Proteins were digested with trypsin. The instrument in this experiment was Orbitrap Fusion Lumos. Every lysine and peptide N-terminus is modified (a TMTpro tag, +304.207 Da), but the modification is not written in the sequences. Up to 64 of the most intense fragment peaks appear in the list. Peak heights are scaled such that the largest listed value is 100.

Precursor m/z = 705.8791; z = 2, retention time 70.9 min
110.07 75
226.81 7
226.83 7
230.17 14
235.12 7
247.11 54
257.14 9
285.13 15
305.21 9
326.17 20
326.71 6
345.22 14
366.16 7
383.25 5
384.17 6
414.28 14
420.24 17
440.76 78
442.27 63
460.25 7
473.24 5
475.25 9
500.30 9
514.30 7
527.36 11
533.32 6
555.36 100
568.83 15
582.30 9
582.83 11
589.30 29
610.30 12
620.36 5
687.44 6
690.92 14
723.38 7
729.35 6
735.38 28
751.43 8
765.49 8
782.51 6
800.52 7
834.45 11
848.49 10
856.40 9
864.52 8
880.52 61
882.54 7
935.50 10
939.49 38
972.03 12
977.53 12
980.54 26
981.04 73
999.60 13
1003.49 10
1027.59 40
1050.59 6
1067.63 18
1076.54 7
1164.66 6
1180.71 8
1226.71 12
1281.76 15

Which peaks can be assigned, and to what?
immonium H	110.07
int. HP	235.12
y2	247.11
int. FH-28	257.14
int. FH	285.13
cleaved tag	305.21
int. PLD	326.17
y3-18	366.16
b4^2+	383.25
y3	384.17
a1	414.28
b5^2+	440.76
b1	442.27
int. PLDF	473.24
b6^2+	514.30
a2	527.36
b2	555.36
b7^2+	582.83
int. PLDFH	610.30
b4	765.49
y7	856.40
b5	880.52
a6	999.60
b6	1027.59
b7	1164.66

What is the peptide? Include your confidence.
1) HLPLDFHPM [0.98]